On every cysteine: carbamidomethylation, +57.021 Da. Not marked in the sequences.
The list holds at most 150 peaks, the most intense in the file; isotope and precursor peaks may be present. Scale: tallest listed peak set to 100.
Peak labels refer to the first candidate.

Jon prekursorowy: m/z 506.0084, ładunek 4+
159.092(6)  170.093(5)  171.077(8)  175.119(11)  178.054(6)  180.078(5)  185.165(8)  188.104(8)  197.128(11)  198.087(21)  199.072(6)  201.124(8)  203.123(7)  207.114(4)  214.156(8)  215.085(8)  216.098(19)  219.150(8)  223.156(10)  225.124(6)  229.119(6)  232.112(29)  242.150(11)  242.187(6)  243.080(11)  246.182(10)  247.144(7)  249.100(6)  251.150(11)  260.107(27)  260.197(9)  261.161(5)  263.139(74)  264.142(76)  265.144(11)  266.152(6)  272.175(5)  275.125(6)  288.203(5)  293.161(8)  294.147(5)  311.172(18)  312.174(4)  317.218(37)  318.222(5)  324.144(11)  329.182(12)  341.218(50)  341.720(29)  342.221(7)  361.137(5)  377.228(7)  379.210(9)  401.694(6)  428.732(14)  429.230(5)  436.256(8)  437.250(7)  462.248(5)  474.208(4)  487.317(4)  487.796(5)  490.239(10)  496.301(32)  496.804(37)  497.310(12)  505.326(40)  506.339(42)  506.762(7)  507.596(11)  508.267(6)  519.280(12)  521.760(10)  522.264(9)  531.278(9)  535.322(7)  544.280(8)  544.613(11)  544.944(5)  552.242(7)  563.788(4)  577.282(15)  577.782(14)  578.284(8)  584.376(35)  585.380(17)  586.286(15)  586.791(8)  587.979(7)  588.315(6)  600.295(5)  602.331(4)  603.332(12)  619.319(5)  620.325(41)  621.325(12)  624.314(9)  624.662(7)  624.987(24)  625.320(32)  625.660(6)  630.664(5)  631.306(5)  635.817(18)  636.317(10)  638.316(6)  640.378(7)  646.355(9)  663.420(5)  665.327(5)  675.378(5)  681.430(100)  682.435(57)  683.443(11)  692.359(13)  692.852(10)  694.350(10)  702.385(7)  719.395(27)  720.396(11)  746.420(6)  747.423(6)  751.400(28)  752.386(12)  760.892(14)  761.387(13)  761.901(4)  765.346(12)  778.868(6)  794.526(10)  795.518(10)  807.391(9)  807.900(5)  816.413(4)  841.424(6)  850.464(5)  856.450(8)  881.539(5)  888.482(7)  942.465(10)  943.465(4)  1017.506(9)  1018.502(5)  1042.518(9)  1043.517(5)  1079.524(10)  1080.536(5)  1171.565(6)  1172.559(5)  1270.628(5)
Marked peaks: 260.197 (y2), 317.218 (y3), 519.280 (y5), 620.325 (y6), 719.395 (y7), 856.450 (y8), 428.732 (y8^2), 1042.518 (y10), 521.760 (y10^2), 1171.565 (y11), 586.286 (y11^2), 1270.628 (y12), 635.817 (y12^2), 692.359 (y13^2), 760.892 (y14^2), 587.979 (y16^3), 630.664 (y17^3), 260.107 (b2), 638.316 (b5), 751.400 (b6), 850.464 (b7), 242.187 (y2-H2O), 577.282 (y11-H2O^2), 752.386 (y14-NH3^2), 816.413 (y15-NH3^2), 243.080 (b2-NH3), 232.112 (a2), 361.137 (internal TSDG), 379.210 (internal LQH), 318.222 (y3 M+1), 429.230 (y8^2 M+1), 522.264 (y10^2 M+1), 577.782 (y11-H2O^2 M+1), 578.284 (y11-H2O^2 M+2), 586.791 (y11^2 M+1), 588.315 (y16^3 M+1), 621.325 (y6 M+1), 636.317 (y12^2 M+1), 720.396 (y7 M+1), 1043.517 (y10 M+1), 1172.559 (y11 M+1)
Candidates, best first:
#1 MQLQHLVEGEHVTSDGLK	confident
Mods: none
Elemental formula: C86H141N25O29S
Calculated monoisotopic mass: 2020.0048 Da
Precursor mass error: -0.1 ppm
Cleavages seen: 13 of 17
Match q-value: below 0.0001
Neutral mass: 2020.004 Da
Order not shown by the fragments: L3-Q4, G9-E10, S14-D15, L17-K18

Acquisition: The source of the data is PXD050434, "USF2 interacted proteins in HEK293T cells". The origin of the sample is Homo sapiens. The sample: strain: HEK293T; material: cells; genotype: overexpression of GFP-USF2; treatment: GFP-Trap pull-down (bait GFP-USF2); extract: GFP-Trap eluate. Enzymatic digestion was performed using trypsin. Fragmentation: HCD; instrument: Orbitrap Exploris 240.